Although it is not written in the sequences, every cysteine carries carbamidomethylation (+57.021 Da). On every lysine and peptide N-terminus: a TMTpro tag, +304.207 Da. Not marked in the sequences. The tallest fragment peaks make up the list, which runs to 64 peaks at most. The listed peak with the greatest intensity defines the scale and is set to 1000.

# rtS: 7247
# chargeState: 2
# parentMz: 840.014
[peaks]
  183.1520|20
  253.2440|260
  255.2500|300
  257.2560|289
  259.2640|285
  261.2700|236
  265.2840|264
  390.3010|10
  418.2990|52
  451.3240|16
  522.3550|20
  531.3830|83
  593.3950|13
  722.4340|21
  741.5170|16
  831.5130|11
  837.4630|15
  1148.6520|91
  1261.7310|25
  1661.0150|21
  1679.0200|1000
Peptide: LLPLTDEAAK 90%
Theoretical neutral mass: 1678.0162 Da
Backbone bonds with an ion: 8 of 9
Explained peaks: 390.30 -> a1; 418.30 -> b1; 451.32 -> y1; 522.36 -> y2; 531.38 -> b2; 593.40 -> y3; 722.43 -> y4; 741.52 -> b4; 831.51 -> parent-NH3^2+; 837.46 -> y5; 1148.65 -> y8; 1261.73 -> y9; 1679.02 -> parent

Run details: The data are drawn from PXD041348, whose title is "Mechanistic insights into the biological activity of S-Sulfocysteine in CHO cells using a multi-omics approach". Biological source: Cricetulus griseus. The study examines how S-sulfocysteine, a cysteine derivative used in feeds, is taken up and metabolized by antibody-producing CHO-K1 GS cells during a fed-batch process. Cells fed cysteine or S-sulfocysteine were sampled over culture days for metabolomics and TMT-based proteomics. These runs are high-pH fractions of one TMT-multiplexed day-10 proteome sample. Sample conditions: run type: fraction series; strain: CHO-K1 GS; material: cells; extract: tryptic peptides, high pH reversed-phase fraction; fraction: fraction 3. Proteins were subjected to digestion with trypsin. The mass spectrometer used for acquisition was timsTOF Pro.